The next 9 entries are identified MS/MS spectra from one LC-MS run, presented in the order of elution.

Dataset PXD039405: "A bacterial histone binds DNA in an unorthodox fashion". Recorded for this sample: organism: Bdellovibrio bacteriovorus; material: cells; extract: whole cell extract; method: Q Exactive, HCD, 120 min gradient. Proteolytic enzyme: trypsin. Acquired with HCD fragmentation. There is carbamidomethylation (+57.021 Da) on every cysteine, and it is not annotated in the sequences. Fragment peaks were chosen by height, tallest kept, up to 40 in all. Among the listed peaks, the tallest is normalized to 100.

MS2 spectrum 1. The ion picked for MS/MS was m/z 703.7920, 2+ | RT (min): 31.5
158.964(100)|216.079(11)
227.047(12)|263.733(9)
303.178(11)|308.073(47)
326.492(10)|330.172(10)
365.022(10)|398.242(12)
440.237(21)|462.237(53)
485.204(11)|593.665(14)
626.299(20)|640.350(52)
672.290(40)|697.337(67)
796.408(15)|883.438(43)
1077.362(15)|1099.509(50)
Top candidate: CM[+15.9949]SESVAGEHGAR
Probability correct: 0.99
Error: -1.4 ppm | Matched intensity: 43% | Order not shown by the fragments: C1-M2, S3-E4, G8-E9, G11-R13
Assigned peaks: [(303.178, "y3+"), (308.073, "b2+"), (440.237, "y4+"), (626.299, "y6+"), (697.337, "y7+"), (796.408, "y8+"), (883.438, "y9+"), (1099.509, "y11+")]

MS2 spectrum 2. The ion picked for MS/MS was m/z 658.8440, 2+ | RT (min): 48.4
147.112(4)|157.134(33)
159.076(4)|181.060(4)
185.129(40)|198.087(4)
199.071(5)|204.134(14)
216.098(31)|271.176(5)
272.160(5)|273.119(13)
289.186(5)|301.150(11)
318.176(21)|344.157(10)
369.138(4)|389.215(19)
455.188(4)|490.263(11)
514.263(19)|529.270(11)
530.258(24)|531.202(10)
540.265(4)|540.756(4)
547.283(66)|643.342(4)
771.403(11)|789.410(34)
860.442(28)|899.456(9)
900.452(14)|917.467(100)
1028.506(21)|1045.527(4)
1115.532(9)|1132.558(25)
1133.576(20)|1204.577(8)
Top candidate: LASQGAELGTANGK
Probability correct: 0.99
Error: +0.2 ppm | Matched intensity: 89% | Order not shown by the fragments: L1-A2, E7-L8
Assigned peaks: [(147.112, "y1+"), (157.134, "a2+"), (159.076, "internal AS"), (185.129, "b2+"), (198.087, "internal SQ-H2O"), (204.134, "y2+"), (216.098, "internal SQ"), (272.160, "b3+"), (273.119, "internal SQG"), (301.150, "y3-NH3+"), (318.176, "y3+"), (344.157, "internal ASQG"), (389.215, "y4+"), (490.263, "y5+"), (514.263, "y11-H2O++"), (529.270, "y6-H2O+"), (530.258, "y6-NH3+"), (547.283, "y6+"), (643.342, "y7-NH3+"), (771.403, "y8-H2O+"), (789.410, "y8+"), (860.442, "y9+"), (899.456, "y10-H2O+"), (900.452, "y10-NH3+"), (917.467, "y10+"), (1028.506, "y11-NH3+"), (1045.527, "y11+"), (1115.532, "y12-NH3+"), (1132.558, "y12+")]

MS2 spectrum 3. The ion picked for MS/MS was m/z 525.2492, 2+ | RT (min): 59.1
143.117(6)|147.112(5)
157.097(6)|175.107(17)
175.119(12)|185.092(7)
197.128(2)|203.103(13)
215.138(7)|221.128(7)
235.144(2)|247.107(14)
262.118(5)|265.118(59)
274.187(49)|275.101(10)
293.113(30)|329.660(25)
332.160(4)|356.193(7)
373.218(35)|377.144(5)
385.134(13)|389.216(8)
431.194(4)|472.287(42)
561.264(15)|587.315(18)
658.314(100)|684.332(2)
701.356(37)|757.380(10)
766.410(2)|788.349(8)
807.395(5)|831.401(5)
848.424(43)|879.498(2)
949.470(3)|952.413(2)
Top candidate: EYVPGDDVR
Probability correct: 0.99
Error: +1.2 ppm | Matched intensity: 51% | Order not shown by the fragments: E1-Y2, G5-D6
Assigned peaks: [(175.119, "y1+"), (197.128, "internal VP"), (265.118, "a2+"), (274.187, "y2+"), (275.101, "b2-H2O+"), (293.113, "b2+"), (329.660, "y6++"), (385.134, "internal PGDD"), (389.216, "y3+"), (561.264, "y5+"), (658.314, "y6+"), (757.380, "y7+")]

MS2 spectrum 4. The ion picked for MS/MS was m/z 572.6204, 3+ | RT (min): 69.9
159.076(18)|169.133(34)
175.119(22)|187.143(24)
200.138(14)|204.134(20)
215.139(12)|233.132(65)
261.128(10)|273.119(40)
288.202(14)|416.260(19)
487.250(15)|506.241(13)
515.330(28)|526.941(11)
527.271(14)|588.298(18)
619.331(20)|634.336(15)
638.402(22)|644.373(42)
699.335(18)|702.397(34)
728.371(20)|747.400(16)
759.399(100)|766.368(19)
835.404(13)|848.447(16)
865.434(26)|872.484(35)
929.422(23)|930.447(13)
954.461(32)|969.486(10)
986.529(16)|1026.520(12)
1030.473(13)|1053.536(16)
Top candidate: M[+15.9949]IGMTLVTHQTGPEGK
Probability correct: 0.90
Error: +0.7 ppm | Matched intensity: 28% | Order not shown by the fragments: M1-I2, G3-M4, T5-L6, T8-Q10, G12-E14, G15-K16
Assigned peaks: [(204.134, "y2+"), (233.132, "a2+"), (261.128, "b2+"), (487.250, "y5+"), (527.271, "y10++"), (588.298, "y6+"), (634.336, "y12++"), (699.335, "y7-NH3+"), (728.371, "y14++"), (835.404, "y8-H2O+"), (954.461, "y9+"), (1053.536, "y10+")]
Probably mixed in: TGNLDEVQIR, charge 2, m/z 572.80; its peaks: b2+ 159.076, y1+ 175.119, b3+ 273.119, y2+ 288.202, y3+ 416.260, y4+ 515.330, y5+ 644.373, y6+ 759.399, y7+ 872.484, y8+ 986.529

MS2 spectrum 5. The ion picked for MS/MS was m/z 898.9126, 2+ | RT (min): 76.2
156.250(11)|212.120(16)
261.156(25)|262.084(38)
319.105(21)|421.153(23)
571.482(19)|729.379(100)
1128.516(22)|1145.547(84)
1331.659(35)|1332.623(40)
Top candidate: M[+15.9949]NGFSVNSTNPEEINK
Probability correct: 0.90
Error: +3.3 ppm | Matched intensity: 75% | Order not shown by the fragments: M1-N2, S5-V6, N7-N10, P11-I14, N15-K16
Assigned peaks: [(261.156, "y2+"), (262.084, "b2+"), (319.105, "b3+"), (729.379, "y6+"), (1128.516, "y10-NH3+"), (1145.547, "y10+"), (1331.659, "y12+")]

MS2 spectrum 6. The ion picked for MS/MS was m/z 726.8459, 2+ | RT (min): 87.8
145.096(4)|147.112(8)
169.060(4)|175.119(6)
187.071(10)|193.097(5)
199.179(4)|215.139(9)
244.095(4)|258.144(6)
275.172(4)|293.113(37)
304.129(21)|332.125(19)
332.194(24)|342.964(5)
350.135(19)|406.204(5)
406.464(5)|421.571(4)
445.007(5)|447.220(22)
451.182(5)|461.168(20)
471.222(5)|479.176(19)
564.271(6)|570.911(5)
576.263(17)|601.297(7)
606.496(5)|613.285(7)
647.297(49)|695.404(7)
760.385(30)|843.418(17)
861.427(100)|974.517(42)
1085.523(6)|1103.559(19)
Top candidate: EGYEITLAEDGQK
Probability correct: 0.99
Error: -0.5 ppm | Matched intensity: 81% | Order not shown by the fragments: E1-G2
Assigned peaks: [(147.112, "y1+"), (169.060, "b2-H2O+"), (187.071, "b2+"), (215.139, "internal IT"), (258.144, "y2-NH3+"), (275.172, "y2+"), (293.113, "internal YE"), (332.125, "b3-H2O+"), (332.194, "y3+"), (350.135, "b3+"), (447.220, "y4+"), (451.182, "a4+"), (461.168, "b4-H2O+"), (479.176, "b4+"), (576.263, "y5+"), (647.297, "y6+"), (760.385, "y7+"), (843.418, "y8-H2O+"), (861.427, "y8+"), (974.517, "y9+"), (1103.559, "y10+")]

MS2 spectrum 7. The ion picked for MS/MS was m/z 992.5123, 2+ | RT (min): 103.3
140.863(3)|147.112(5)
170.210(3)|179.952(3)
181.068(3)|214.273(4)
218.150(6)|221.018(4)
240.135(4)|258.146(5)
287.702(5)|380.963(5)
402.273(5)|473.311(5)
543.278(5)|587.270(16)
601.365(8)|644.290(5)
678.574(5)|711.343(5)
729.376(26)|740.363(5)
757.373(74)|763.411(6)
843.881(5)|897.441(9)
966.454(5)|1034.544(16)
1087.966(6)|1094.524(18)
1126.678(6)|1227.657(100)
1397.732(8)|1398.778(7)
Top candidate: KEDVDGLPEGTLEGAAALAK
Probability correct: 0.90
Error: -3.0 ppm | Matched intensity: 67% | Order not shown by the fragments: K1-E2, D3-D5, P8-E13, G14-A15, A17-L18
Assigned peaks: [(147.112, "y1+"), (218.150, "y2+"), (240.135, "b2-H2O+"), (258.146, "b2+"), (402.273, "y4+"), (473.311, "y5+"), (587.270, "b5+"), (601.365, "y7+"), (644.290, "b6+"), (729.376, "a7+"), (757.373, "b7+"), (966.454, "b9-NH3+"), (1227.657, "y13+")]

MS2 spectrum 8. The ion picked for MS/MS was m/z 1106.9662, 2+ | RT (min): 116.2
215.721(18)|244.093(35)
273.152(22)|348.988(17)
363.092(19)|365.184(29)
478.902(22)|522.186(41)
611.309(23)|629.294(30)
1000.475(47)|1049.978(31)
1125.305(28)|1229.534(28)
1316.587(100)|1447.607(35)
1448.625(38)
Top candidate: NEYDMLMSNDGAATATYSMK
Probability correct: 0.90
Error: +2.5 ppm | Matched intensity: 61% | Order not shown by the fragments: N1-E2, Y3-D4, M5-L6, N9-D10, G11-A15, T16-Y17, S18-K20
Assigned peaks: [(244.093, "b2+"), (365.184, "y3+"), (522.186, "b4+"), (629.294, "y5+"), (1000.475, "y10+"), (1229.534, "y12+"), (1316.587, "y13+"), (1447.607, "y14+")]

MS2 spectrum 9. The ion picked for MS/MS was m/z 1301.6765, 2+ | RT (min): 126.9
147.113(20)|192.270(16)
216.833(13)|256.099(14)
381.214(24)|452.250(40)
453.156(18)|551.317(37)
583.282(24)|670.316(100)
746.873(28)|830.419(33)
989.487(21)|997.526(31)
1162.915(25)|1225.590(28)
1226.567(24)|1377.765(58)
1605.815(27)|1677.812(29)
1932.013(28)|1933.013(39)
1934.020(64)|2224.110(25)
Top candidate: VTSGTHSPTLDEPIGIAFIDVAYAK
Probability correct: 0.90
Error: +2.2 ppm | Matched intensity: 68% | Order not shown by the fragments: V1-H6, P8-E12, P13-G15, A17-D20, Y23-A24
Assigned peaks: [(147.113, "y1+"), (381.214, "y3+"), (452.250, "y4+"), (551.317, "y5+"), (583.282, "b6+"), (670.316, "b7+"), (746.873, "b15++"), (997.526, "y9+"), (1225.590, "b12+"), (1377.765, "y13+"), (1605.815, "b16+"), (1933.013, "y18+"), (1934.020, "y18+ M+1")]